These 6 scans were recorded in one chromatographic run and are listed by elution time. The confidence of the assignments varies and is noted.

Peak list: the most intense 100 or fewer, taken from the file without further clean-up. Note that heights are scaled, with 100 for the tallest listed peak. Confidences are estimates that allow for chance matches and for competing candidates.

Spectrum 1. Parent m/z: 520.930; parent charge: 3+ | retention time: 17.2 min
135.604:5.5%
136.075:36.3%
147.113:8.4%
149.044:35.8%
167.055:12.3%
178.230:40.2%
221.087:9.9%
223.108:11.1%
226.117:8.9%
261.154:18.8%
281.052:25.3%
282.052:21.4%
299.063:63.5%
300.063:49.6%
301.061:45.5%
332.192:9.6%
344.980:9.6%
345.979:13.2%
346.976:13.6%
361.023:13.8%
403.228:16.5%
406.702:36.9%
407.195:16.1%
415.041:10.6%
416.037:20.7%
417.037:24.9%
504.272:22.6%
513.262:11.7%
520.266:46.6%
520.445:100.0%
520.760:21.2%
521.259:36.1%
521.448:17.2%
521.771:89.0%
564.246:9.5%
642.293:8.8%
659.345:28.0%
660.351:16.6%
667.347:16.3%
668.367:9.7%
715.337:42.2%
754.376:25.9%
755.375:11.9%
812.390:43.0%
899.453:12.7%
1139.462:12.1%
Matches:
* KSGTVEGFSYTAANK with an M+1 precursor - 99%
Explained peaks: y1 +K 147.113 | y2 +N 261.154 | y3 +A 332.192 | y4 +A 403.228 | y5 +T 504.272 | y6 +Y 667.347 | y7 +S 754.376 | b7 659.345 | int(YTAA) 407.195 | imm Y 136.075 | b7 13C 660.351 | y7 13C 755.375

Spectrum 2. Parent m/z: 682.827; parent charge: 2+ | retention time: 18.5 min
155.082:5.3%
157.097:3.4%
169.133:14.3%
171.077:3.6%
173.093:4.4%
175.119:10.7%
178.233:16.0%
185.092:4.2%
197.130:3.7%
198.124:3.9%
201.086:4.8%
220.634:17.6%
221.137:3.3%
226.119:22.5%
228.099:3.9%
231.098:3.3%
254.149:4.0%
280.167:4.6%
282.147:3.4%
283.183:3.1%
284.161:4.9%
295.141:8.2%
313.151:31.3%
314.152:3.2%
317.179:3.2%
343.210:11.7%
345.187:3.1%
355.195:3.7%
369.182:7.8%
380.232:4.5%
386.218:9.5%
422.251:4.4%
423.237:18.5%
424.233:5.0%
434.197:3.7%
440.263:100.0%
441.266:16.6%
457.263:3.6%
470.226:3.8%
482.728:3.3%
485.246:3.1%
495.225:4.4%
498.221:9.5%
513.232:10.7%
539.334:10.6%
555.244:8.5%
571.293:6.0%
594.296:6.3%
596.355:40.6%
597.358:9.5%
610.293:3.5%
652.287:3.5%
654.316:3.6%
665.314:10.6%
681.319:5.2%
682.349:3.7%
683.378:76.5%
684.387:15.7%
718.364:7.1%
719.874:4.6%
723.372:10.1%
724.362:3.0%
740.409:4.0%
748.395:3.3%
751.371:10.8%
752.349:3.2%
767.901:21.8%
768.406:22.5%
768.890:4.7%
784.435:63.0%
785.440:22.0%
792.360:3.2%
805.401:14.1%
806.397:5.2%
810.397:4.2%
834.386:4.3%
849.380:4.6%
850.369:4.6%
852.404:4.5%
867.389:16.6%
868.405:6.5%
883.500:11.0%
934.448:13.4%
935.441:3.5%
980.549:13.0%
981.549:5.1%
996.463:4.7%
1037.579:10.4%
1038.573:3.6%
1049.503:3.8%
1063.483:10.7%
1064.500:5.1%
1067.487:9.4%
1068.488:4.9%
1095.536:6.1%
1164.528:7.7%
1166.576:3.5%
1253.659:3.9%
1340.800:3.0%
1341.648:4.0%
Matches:
* LSTEESFNAPGGR - 90%
Explained peaks: y1 +R 175.119 | y4 +PGG 386.218 | y6 +NA 571.293 | y7 +F 718.364 | y8 +S 805.401 | y9 +E 934.448 | y10 +E 1063.483 | y11 +T 1164.528 | y4-NH3 369.182 | b3-H2O 284.161 | y8 13C 806.397

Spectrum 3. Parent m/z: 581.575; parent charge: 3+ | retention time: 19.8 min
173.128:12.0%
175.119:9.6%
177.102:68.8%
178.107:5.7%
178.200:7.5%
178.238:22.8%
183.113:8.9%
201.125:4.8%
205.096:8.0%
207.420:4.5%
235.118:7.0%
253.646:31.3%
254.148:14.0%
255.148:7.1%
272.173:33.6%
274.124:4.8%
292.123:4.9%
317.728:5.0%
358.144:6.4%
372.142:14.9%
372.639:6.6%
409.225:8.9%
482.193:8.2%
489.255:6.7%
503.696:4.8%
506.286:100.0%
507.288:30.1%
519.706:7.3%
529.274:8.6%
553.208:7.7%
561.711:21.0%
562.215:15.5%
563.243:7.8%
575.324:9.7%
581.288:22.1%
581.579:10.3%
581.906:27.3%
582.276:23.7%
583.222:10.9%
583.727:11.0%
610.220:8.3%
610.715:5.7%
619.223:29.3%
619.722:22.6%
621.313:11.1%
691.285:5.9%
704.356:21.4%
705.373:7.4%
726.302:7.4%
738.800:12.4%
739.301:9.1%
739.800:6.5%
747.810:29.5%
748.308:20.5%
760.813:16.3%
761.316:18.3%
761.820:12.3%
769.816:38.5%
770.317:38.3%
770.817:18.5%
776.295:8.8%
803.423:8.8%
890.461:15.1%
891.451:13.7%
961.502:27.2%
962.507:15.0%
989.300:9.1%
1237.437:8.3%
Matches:
* GFSANVEYTDDPHPR, carrying a calcium ion in place of two protons (+37.947 Da) at an undetermined site - 90%
Explained peaks: y1 +R 175.119 | y2 +P 272.173 | y3 +H 409.225 | y4 +P 506.286 | y4²⁺ 253.646 | y5 +D 621.313 | y8²⁺ +YTD(ca) 519.706 | y12²⁺ 726.302 | y13²⁺ +S 769.816 | b2 +GF 205.096 | b11 1237.437 | y2-NH3 255.148 | y4-NH3 489.255 | y13-H2O²⁺ 760.813 | b3-H2O 274.124 | b14-NH3²⁺ 776.295 | a2 177.102 | parent³⁺ 581.579 | int(PH) 235.118 | a2 13C 178.107 | y4²⁺ 13C 254.148 | y4 13C 507.288 | y13-H2O²⁺ 13C 761.316 | y13-H2O²⁺ 13C2 761.820 | y13²⁺ 13C 770.317 | y13²⁺ 13C2 770.817

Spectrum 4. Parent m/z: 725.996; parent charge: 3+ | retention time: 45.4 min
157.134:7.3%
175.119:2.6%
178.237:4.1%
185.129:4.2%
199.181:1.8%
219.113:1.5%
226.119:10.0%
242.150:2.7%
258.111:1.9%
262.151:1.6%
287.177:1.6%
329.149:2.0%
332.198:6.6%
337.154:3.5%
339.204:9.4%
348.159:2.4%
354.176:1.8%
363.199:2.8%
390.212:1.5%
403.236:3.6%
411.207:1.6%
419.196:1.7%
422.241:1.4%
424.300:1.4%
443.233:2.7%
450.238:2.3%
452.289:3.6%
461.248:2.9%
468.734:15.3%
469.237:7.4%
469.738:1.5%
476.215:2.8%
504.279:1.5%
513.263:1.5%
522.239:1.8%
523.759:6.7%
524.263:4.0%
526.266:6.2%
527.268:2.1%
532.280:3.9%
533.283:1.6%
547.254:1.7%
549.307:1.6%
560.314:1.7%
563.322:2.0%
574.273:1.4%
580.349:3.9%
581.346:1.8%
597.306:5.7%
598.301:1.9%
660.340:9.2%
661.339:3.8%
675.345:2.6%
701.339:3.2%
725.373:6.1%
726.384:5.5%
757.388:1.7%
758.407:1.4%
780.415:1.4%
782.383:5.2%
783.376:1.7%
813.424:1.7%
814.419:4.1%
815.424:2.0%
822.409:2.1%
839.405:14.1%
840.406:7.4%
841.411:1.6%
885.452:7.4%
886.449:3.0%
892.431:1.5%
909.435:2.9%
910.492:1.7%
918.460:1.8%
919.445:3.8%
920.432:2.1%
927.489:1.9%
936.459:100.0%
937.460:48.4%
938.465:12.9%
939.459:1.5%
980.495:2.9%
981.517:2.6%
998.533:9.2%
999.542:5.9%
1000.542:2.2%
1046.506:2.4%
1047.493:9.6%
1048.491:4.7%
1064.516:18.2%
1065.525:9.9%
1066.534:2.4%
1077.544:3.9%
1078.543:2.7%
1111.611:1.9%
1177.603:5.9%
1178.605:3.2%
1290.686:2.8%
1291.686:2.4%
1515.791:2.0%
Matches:
* ATDTSAM(ox)DFAAPASFDVAASGR with an M+1 precursor - 85%
Explained peaks: y1 +R 175.119 | y4 +ASG 390.212 | y5 +A 461.248 | y6 +V 560.314 | y7 +D 675.345 | y8 +F 822.409 | y9 +S 909.435 | y10 +A 980.495 | y11 +P 1077.544 | y5-H2O 443.233 | y9-NH3 892.431 | y11 13C 1078.543

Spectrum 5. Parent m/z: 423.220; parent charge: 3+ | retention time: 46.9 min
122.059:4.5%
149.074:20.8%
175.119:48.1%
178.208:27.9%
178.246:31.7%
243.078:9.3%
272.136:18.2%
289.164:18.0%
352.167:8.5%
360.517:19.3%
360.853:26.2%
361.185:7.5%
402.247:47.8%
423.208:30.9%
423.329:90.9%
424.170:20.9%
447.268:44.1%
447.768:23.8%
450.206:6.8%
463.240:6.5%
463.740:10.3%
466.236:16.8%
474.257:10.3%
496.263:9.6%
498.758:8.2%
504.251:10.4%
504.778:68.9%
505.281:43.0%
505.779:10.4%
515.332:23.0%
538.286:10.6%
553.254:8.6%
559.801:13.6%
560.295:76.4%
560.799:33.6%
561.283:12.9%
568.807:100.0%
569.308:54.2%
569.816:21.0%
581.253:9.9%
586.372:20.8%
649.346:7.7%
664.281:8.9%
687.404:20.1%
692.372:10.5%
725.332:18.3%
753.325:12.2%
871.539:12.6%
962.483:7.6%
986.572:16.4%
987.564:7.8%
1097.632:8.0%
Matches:
* MQDAITAILNR with a sodium ion in place of a proton (+21.982 Da) (unlocalised) - 90%
Explained peaks: y1 +R 175.119 | y2 +N 289.164 | y3 +L 402.247 | y4 +I 515.332 | y5 +A 586.372 | y8 +AIT 871.539 | y9²⁺ +D(na) 504.778 | y10²⁺ +Q 568.807 | b7 753.325 | y2-NH3 272.136 | y9-NH3²⁺ 496.263 | y10-H2O²⁺ 559.801 | y10-NH3²⁺ 560.295 | b2-NH3 243.078 | b6-H2O 664.281 | a7 725.332 | y9²⁺ 13C 505.281 | y9²⁺ 13C2 505.779 | y10-NH3²⁺ 13C 560.799 | y10²⁺ 13C 569.308

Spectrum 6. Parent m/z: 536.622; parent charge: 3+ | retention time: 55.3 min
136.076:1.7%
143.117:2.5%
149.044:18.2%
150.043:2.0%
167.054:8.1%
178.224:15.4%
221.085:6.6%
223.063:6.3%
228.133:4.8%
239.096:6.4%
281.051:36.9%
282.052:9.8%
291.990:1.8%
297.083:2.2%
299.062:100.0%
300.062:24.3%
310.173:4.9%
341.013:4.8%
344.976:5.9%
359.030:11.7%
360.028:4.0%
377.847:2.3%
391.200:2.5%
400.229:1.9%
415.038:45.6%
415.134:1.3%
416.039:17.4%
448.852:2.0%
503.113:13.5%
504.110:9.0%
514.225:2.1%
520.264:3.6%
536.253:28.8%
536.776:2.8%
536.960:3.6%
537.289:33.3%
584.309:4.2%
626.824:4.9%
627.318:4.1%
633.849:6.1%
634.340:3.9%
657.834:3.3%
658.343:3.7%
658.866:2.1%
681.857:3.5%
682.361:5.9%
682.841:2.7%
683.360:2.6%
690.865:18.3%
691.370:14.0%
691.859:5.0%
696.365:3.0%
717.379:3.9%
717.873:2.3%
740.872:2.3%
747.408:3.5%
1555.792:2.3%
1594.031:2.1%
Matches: no reliable match

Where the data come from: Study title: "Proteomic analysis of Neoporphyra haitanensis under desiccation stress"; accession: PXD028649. Material from Pyropia haitanensis was analysed. Freeze-dried thalli lysed in SDT buffer, acetone-precipitated, trypsin-digested, desalted; peptides fractionated and analysed by nano-LC (Easy-nLC 1200, PepMap C18) MS/MS on an Orbitrap Fusion Lumos; label-free quantification. Sample conditions: material: thalli; treatment: desiccation to 5% relative water content. The protease here was trypsin. How were the spectra acquired? On Orbitrap Fusion Lumos, using HCD.